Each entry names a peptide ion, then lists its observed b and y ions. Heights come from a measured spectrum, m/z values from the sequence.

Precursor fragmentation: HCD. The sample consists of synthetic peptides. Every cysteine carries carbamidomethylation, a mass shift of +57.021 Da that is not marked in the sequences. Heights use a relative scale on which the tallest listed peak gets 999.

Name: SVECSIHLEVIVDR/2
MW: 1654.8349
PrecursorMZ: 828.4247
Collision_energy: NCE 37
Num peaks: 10
175.119 999 y1
187.108 672 b2
316.150 230 b3
490.780 164 y8^2
601.367 208 y5
670.853 138 y11^2
730.409 465 y6
843.493 919 y7
980.552 983 y8
1180.668 158 y10

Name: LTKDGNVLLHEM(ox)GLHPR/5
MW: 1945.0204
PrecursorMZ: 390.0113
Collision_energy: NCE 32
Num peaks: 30
136.589 17 y2^2
175.119 266 y1
205.119 99 y3^2
215.139 19 b2
261.661 13 y4^2
272.172 999 y2
290.172 11 y5^2
331.496 186 y8^3
363.689 38 y6^2
369.191 83 y9^3
406.885 43 y10^3
409.231 407 y3
428.211 14 y7^2
439.908 20 y11^3
496.740 797 y8^2
515.282 45 b5
522.315 73 y4
553.282 340 y9^2
579.336 271 y5
609.824 212 y10^2
610.835 57 b11^2
629.325 65 b6
659.358 83 y11^2
716.380 19 y12^2
726.372 137 y6
728.394 69 b7
744.891 14 y13^2
841.478 18 b8
855.414 258 y7
992.473 62 y8

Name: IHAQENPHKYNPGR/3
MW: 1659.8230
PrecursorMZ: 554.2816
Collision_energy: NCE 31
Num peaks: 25
175.119 22 y1
251.150 346 b2
322.187 50 b3
329.193 42 y3
367.701 20 y6^2
436.230 34 y7^2
443.236 40 y4
464.225 10 b8^2
484.757 68 y8^2
528.273 25 b9^2
541.778 38 y9^2
579.289 13 b5
606.299 214 y5
609.804 6 b10^2
666.826 7 b11^2
670.329 88 y11^2
693.331 31 b6
705.847 999 y12^2
734.394 124 y6
774.377 63 y13^2
790.384 7 b7
871.453 23 y7
927.443 9 b8
968.506 57 y8
1211.592 10 y10